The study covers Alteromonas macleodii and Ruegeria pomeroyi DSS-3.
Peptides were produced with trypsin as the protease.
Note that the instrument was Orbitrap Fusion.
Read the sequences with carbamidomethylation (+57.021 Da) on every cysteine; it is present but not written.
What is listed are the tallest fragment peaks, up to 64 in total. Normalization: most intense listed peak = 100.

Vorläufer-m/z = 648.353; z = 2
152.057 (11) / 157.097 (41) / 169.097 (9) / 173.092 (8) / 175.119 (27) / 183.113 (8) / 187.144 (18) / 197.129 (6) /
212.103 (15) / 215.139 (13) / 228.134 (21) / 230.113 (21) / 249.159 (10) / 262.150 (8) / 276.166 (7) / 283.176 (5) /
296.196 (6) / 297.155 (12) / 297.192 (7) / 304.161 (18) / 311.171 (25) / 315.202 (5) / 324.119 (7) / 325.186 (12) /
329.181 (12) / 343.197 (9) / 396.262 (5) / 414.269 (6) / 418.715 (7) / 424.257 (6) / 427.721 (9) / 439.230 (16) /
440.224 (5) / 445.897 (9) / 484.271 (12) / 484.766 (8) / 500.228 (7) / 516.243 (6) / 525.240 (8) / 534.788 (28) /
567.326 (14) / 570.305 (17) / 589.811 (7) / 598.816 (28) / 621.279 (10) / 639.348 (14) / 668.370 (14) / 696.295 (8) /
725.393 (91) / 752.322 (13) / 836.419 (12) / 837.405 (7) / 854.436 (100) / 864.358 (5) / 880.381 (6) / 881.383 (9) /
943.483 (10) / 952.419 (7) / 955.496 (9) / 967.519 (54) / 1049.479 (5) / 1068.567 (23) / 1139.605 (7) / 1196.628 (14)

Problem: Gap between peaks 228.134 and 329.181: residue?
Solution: Gap: 101.047 | Match: threonine (T) | Residue mass: 101.048

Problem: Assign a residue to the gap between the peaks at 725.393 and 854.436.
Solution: Peak-to-peak difference 129.043; matches glutamate (E), residue mass 129.043.

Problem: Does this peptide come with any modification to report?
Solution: The answer is no.

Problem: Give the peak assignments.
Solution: 175.119 y(1), 276.166 y(2), 439.230 y(3), 567.326 y(4), 668.370 y(5), 725.393 y(6), 854.436 y(7), 427.721 y(7) 2+, 967.519 y(8), 1068.567 y(9), 534.788 y(9) 2+, 1139.605 y(10), 570.305 y(10) 2+, 1196.628 y(11), 598.816 y(11) 2+, 157.097 b(2), 228.134 b(3), 329.181 b(4), 836.419 y(7)-H2O, 837.405 y(7)-NH3, 418.715 y(7)-H2O 2+, 589.811 y(11)-H2O 2+, 311.171 b(4)-H2O, 424.257 b(5)-H2O, 639.348 p-H2O 2+, 173.092 internal-AT, 187.144 internal-TL-CO, 197.129 internal-TL-H2O, 212.103 internal-GAT-H2O, 215.139 internal-TL, 230.113 internal-GAT, 343.197 internal-GATL

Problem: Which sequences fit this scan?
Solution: VGATLEGTKYTR - firm

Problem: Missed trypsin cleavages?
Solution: The peptide has 1, after K9.